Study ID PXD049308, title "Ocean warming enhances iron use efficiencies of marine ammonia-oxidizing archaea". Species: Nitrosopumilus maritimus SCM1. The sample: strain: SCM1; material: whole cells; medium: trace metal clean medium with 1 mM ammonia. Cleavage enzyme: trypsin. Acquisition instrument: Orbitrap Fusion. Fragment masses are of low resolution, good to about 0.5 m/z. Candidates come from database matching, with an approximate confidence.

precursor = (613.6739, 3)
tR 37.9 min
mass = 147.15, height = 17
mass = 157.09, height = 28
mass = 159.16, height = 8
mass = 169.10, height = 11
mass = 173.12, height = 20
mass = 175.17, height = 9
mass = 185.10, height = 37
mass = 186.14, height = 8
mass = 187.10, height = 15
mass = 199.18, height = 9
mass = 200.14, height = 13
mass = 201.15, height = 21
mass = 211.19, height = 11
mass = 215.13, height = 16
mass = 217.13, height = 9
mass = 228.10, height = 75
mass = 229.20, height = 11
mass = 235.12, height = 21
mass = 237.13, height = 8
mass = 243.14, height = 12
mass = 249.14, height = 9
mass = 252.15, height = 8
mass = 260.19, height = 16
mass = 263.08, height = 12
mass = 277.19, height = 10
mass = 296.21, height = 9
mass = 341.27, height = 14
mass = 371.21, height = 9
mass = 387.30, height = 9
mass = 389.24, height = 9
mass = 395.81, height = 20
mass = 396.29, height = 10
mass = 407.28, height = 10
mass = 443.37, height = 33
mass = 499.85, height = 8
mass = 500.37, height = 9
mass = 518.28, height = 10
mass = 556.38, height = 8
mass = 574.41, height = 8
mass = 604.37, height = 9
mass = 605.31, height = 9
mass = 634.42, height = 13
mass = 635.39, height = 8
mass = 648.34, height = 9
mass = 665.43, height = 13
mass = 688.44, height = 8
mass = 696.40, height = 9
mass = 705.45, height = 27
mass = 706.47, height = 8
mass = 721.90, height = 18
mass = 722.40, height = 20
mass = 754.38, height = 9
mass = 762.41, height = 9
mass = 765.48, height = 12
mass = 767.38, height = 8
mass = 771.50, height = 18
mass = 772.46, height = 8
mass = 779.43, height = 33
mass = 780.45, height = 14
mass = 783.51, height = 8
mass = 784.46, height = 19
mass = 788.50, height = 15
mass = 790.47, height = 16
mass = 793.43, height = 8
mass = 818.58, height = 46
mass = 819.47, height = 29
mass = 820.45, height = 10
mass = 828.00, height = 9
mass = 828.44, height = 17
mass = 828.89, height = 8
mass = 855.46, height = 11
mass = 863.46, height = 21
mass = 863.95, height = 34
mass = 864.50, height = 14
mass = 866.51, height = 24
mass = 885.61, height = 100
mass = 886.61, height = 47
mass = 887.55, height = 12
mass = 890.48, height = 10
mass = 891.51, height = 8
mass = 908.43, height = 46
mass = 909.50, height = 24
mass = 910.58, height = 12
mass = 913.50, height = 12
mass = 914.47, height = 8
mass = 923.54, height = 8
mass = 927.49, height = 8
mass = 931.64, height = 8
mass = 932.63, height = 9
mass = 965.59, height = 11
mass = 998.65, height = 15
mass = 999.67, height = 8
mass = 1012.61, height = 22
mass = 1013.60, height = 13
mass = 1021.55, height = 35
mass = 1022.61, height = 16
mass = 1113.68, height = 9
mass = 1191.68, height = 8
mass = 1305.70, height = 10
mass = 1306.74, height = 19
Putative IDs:
#1 IAIVHNGIIENFEELK (0.99)
Molecular formula: C84H135N21O25
Calculated monoisotopic mass: 1837.9938 Da
Mass error: +3.3 ppm
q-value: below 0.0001
Protein match: Glutamine--fructose-6-phosphate aminotransferase [isomerizing] (Nmar_0323, A9A435)
Species: Nitrosopumilus maritimus
Explained peaks:
818.58 b8
908.43 y7
185.10 b2
1021.55 y8
863.95 y15++
779.43 y6
819.47 b8 13C
705.45 b7
909.50 y7 13C
721.90 y12++
771.50 y13++
147.15 y1
828.44 y14++
260.19 y2
1022.61 y8 13C
790.47 b14++
780.45 y6 13C
665.43 y5
518.28 y4
1305.70 y11
890.48 y7-H2O
762.41 y6-NH3 or y13-H2O++
389.24 y3
648.34 b6 or y5-NH3
371.21 y3-H2O
1191.68 y10
688.44 b7-NH3
931.64 b9
706.47 b7 13C